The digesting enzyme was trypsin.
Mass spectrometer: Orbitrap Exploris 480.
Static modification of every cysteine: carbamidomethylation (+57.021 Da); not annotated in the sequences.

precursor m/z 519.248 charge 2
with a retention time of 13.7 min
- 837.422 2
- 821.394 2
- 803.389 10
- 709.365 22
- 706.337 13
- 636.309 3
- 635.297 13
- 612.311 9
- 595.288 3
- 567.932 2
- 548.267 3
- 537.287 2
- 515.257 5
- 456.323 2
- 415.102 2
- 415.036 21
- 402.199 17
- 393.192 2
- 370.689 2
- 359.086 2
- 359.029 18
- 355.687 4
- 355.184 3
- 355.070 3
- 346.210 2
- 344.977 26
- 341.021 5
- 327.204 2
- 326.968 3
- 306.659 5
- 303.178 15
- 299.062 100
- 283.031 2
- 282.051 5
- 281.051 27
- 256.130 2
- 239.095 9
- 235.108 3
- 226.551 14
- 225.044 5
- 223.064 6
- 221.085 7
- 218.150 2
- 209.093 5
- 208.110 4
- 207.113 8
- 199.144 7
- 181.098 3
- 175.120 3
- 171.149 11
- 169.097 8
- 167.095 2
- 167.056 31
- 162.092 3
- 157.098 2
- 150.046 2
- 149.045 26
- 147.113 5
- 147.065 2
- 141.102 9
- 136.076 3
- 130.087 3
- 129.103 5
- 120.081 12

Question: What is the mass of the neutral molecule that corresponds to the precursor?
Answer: In daltons, 1036.481, from (m/z − 1.00728) × 2.

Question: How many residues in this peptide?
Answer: Number of residues: 10.

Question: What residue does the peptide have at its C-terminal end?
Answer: Lysine, i.e. K.

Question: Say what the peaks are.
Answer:
y1 +K: 147.113
y2 +A: 218.150
y3 +Q: 346.210
y5 +SD: 548.267
y6 +S: 635.297
y7 +A: 706.337
y8 +P: 803.389
y8++: 402.199
b2 +FS: 235.108
y1-H2O: 129.103
y1-NH3: 130.087
y8-H2O++: 393.192
a2: 207.113
imm. F: 120.081

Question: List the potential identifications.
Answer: FSPASSDQAK
Assignment confidence: 99%
Next best: -
Further peaks fit a co-eluting peptide: VVQPPPDQR [z=2] - y1 175.120, b2 199.144, y2 303.178, b3 327.204, y4 515.257, y5 612.311, y6 709.365, y7 837.422